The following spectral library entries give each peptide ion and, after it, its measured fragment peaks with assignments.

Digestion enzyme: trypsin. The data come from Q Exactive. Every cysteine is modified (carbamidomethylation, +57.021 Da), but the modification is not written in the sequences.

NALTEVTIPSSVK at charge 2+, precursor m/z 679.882
102.055:30 imm(E)
104.053:51
113.072:50
115.051:18
120.081:51
129.103:86 y1-H2O
130.086:52 y1-NH3
136.076:22
141.066:101
146.064:22
147.113:88 y1
157.134:22 int(AL-CO)
158.093:441 a2
159.076:26
167.082:17 int(PS-H2O)
185.093:36 int(PS)
185.129:19 int(AL)
186.088:380 b2
187.144:54 int(LT-CO)
191.085:29
197.129:62 int(LT-H2O)
201.069:29
201.088:20
201.124:48 int(VT)
203.103:50 int(TE-CO)
213.088:20 int(TE-H2O)
215.140:66 int(LT)
231.098:114 int(TE)
240.135:130
246.182:35 y2
254.114:85 int(PSS-H2O)
254.150:17
270.109:19
272.124:48 int(PSS)
276.166:18
281.162:66 b3-H2O
282.145:93 b3-NH3
288.120:20
294.145:19
299.173:261 b3
312.157:55 int(TEV-H2O)
325.189:27
326.172:34
330.167:66 int(TEV)
333.214:79 y3
343.199:52
353.183:87
365.182:25
371.194:69 int(PSSV)
382.209:45 b4-H2O
400.220:25 b4
413.203:123
420.245:39 y4
431.215:59 int(TEVT)
481.275:27
499.288:84 y5-H2O
511.252:28 b5-H2O
517.300:999 y5
526.287:49
630.385:74 y6
731.433:187 y7
830.500:171 y8
959.543:76 y9
1060.593:153 y10
Estimated probability: 99%

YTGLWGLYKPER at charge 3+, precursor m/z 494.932
119.049:100
120.082:37
129.067:22
129.102:134
132.082:30
136.076:999 imm(Y)
143.118:92
159.079:27
159.092:472 imm(W)
175.119:135 y1
192.102:340 y3-H2O++
196.145:24
197.128:37
202.087:35
210.025:25
214.155:19
227.080:25
236.086:16
237.123:93 a2
244.109:40 int(WG)
259.121:37
263.553:20
283.069:57
326.180:22
360.913:35
378.924:69
384.188:32 y3-NH3
401.215:157 y3
442.683:72
524.784:55 y8++
529.307:56 y4
561.314:40
659.318:25
692.371:161 y5
747.418:59
862.480:339 y7
1048.550:58 y8
1186.169:31
1308.224:31
1454.360:40
Estimated probability: 99%

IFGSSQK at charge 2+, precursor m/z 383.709
101.071:91 imm(Q)
102.056:59
105.067:44
110.072:26
119.082:17
120.082:999 imm(F)
127.051:15 int(GS-H2O)
129.066:38
129.103:445 y1-H2O
130.087:105 y1-NH3
136.076:80
145.061:72 int(GS)
147.113:158 y1
157.061:46
169.061:16
175.120:68
181.061:31
196.072:54
198.088:49 int(SQ-H2O)
199.071:30
205.097:98 int(FG)
213.123:14
214.083:72
216.099:158 int(SQ)
222.124:23
231.109:74
233.166:342 a2
239.151:52
240.134:140
249.120:49
257.161:98 y2-H2O
258.144:238 y2-NH3
259.123:44
261.159:24 b2
274.119:19 int(FGS-H2O)
275.172:87 y2
285.120:33
292.132:57 int(FGS)
308.104:30
309.156:45
317.176:50
319.161:30
324.132:28
327.167:54 y6++
339.113:42
342.142:59
343.140:21
345.178:19 y3-NH3
350.114:16
361.151:41
362.204:123 y3
379.164:33 int(FGSS)
393.225:17
396.188:64
431.228:16 y4-H2O
449.239:76 y4
471.213:20
488.248:51 y5-H2O
489.232:17 y5-NH3
506.258:497 y5
604.362:19
620.323:53
636.312:17
653.328:403 y6
Estimated probability: 99%